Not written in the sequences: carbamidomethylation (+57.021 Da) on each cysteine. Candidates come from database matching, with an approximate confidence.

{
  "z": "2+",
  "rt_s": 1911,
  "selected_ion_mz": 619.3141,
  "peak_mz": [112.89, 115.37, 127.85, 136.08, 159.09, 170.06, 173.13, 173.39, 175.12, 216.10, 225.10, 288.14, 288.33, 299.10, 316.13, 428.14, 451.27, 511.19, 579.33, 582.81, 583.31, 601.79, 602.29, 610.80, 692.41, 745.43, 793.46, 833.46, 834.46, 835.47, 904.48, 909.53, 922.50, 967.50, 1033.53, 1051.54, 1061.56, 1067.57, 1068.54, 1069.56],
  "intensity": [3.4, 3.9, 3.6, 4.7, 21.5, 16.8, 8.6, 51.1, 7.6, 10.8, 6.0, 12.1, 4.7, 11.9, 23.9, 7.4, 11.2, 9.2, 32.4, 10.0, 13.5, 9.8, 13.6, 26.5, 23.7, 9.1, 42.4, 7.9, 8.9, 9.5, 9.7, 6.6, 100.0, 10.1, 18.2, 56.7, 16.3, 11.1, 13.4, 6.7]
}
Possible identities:
* WEETIQYLR: 99%
Theoretical neutral mass: 1236.6139 Da
Mass error: -0.2 ppm
Explained intensity: 58%
Bonds covered: 7 of 8
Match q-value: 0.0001
Protein match: [acyl-carrier-protein] S-malonyltransferase (baeC, A0A0D8FSJ5)
Measured neutral mass: 1236.614 Da
Order not fixed by the main ion series: Y7-L8
Fragment annotation: 922.50: y7 | 1051.54: y8 | 793.46: y6 | 579.33: y4 | 610.80: precursor-NH3++ | 316.13: b2 | 692.41: y5 | 159.09: immonium W | 1033.53: y8-H2O | 288.14: a2 | 451.27: y3 | 904.48: y7-H2O | 175.12: y1 | 136.08: immonium Y

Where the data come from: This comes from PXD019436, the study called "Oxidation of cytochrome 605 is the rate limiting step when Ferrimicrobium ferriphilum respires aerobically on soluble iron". The biological material was derived from Ferrimicrobium acidiphilum DSM 19497. Conditions of this sample: run type: fraction series; strain: DSM 19497; material: cells; fraction: basic reverse phase fraction 10. Proteolysis: trypsin. Instrument used: Orbitrap Fusion. Fragmentation used: HCD.